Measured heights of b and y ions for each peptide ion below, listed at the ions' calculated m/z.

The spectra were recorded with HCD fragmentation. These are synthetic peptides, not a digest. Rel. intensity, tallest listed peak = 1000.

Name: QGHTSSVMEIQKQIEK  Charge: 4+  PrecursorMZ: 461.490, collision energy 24
(147.113;116) (y1+)
(212.601;9) (b4++)
(256.117;14) (b5++)
(276.155;44) (y2+)
(323.146;30) (b3+)
(382.878;68) (y9+++)
(387.229;14) (y6++)
(389.239;37) (y3+)
(414.687;8) (b8++)
(415.901;24) (y10+++)
(443.771;153) (y7++)
(479.208;14) (b9++)
(508.293;303) (y8++)
(517.298;43) (y4+)
(572.298;99) (y15+++)
(573.813;1000) (y9++)
(598.258;31) (b6+)
(623.347;160) (y10++)
(645.393;98) (y5+)
(663.827;9) (b12++)
(666.863;189) (y11++)
(697.326;52) (b7+)
(710.379;111) (y12++)
(727.856;14) (b13++)
(760.903;73) (y13++)
(773.452;86) (y6+)
(886.536;61) (y7+)
(1015.578;32) (y8+)

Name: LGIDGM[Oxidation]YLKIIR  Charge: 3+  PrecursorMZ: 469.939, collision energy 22
(171.113;91) (b2+)
(284.197;13) (b3+)
(288.203;7) (y2+)
(399.224;12) (b4+)
(505.297;130) (y8++)
(562.810;471) (y9++)
(619.352;356) (y10++)
(642.466;9) (y5+)
(647.863;1000) (y11++)

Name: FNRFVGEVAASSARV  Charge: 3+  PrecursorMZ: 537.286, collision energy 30
(118.086;15) (y1+)
(260.148;28) (y5++)
(262.119;14) (b2+)
(274.187;22) (y2+)
(283.148;8) (b4++)
(295.666;25) (y6++)
(331.185;7) (y7++)
(345.224;86) (y3+)
(380.719;15) (y8++)
(418.220;48) (b3+)
(425.714;177) (b7++)
(432.257;278) (y4+)
(475.248;144) (b8++)
(510.767;59) (b9++)
(519.289;874) (y5+)
(546.285;17) (b10++)
(565.288;32) (b4+)
(590.326;1000) (y6+)
(661.363;824) (y7+)
(664.357;117) (b5+)
(674.870;16) (y13++)
(721.378;85) (b6+)
(731.892;17) (y14++)
(760.431;88) (y8+)
(850.421;774) (b7+)
(946.495;26) (y10+)
(949.489;241) (b8+)
(1020.526;103) (b9+)
(1091.563;13) (b10+)